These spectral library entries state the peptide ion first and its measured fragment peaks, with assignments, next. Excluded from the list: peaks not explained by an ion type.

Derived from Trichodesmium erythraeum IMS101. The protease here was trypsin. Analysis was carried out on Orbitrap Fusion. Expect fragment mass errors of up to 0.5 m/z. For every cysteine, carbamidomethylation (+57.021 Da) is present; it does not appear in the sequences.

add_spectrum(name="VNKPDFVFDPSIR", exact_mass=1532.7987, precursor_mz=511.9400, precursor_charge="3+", peaks=[(175.07,7,"y1+"),(271.14,5,"y2-NH3+"),(288.24,2,"y2+"),(342.21,4,"b3+"),(351.17,3,"b6++"),(375.21,8,"y3+"),(422.18,3,"b4-NH3+"),(454.22,4,"y4-H2O+"),(455.23,9,"y4-NH3+"),(456.24,2,"y4-NH3+ iso1"),(472.26,100,"y4+"),(473.29,27,"y4+ iso1"),(548.25,3,"y9++"),(554.23,3,"b5+"),(569.26,3,"y5-H2O+"),(587.26,16,"y5+"),(588.22,4,"y5+ iso1"),(660.77,3,"y11++"),(701.31,14,"b6+"),(702.28,6,"b6+ iso1"),(734.33,24,"y6+"),(735.30,6,"y6+ iso1"),(800.38,4,"b7+"),(801.39,3,"b7+ iso1")])
Estimated confidence: very strong

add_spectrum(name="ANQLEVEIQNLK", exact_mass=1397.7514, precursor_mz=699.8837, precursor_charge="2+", peaks=[(129.02,91,"y1-H2O+"),(147.06,42,"y1+"),(186.06,67,"b2+"),(242.11,73,"y2-H2O+"),(314.12,70,"b3+"),(374.18,85,"y3+"),(615.32,48,"y5+"),(664.28,39,"y11++"),(744.41,100,"y6+"),(843.50,49,"y7+"),(972.46,99,"y8+"),(1085.55,80,"y9+")])
Estimated confidence: very strong

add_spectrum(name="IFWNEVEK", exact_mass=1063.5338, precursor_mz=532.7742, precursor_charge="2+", peaks=[(147.12,15,"y1+"),(159.14,22,"Imm-W"),(233.19,62,"a2+"),(243.14,4,"b2-H2O+"),(258.13,9,"y2-H2O+"),(261.13,12,"b2+"),(276.12,12,"y2+"),(375.22,14,"y3+"),(447.12,5,"b3+"),(476.20,4,"y7++"),(486.23,5,"y4-H2O+"),(504.24,11,"y4+"),(505.19,5,"y4+ iso1"),(561.16,5,"b4+"),(601.28,6,"y5-NH3+"),(618.26,35,"y5+"),(619.27,11,"y5+ iso1"),(787.29,8,"y6-NH3+"),(804.35,100,"y6+"),(805.35,44,"y6+ iso1"),(951.41,29,"y7+"),(952.36,21,"y7+ iso1")])
Estimated confidence: very strong